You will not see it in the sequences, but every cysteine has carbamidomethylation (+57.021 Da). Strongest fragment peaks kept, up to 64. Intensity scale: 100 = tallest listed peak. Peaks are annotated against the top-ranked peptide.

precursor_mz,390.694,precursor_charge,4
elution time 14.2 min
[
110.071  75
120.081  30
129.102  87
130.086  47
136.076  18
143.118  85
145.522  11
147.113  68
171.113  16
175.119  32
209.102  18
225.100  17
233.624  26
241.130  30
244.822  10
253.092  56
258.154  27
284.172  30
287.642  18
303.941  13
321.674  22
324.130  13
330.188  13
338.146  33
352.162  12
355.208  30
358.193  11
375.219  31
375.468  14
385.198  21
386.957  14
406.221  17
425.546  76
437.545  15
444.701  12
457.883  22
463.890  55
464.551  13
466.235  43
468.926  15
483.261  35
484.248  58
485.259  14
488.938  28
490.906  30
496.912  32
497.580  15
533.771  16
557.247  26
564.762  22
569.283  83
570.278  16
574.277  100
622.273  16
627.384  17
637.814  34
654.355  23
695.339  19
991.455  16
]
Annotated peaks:
ion	m/z
immonium H	110.071
immonium F	120.081
y1-H2O	129.102
y1-NH3	130.086
a2	143.118
y1	147.113
b2	171.113
internal DHA	324.130
internal VDH	352.162
y11^3	425.546
y12^3	463.890
y4	466.235
y13^3	496.912
y9^2	533.771
y10^2	569.283
y11^2	637.814
y6	695.339
Matches: {"AVDHATNRTQFGDK": "99%"}
Matched intensity: 44%
Backbone bonds with an ion: 8 of 13
Protein: Very long-chain specific acyl-CoA dehydrogenase, mitochondrial (Acadvl, P50544)

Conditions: The study covers Homo sapiens and Mus musculus. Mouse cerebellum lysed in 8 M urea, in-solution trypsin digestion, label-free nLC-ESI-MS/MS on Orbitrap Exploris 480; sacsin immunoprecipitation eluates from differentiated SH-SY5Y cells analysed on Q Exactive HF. Conditions of this sample: strain: C57BL/6; material: cerebellum; genotype: wild type; extract: whole tissue lysate (8 M urea); method: Orbitrap Exploris 480. The peptides result from digestion with trypsin. Fragmentation was carried out by HCD.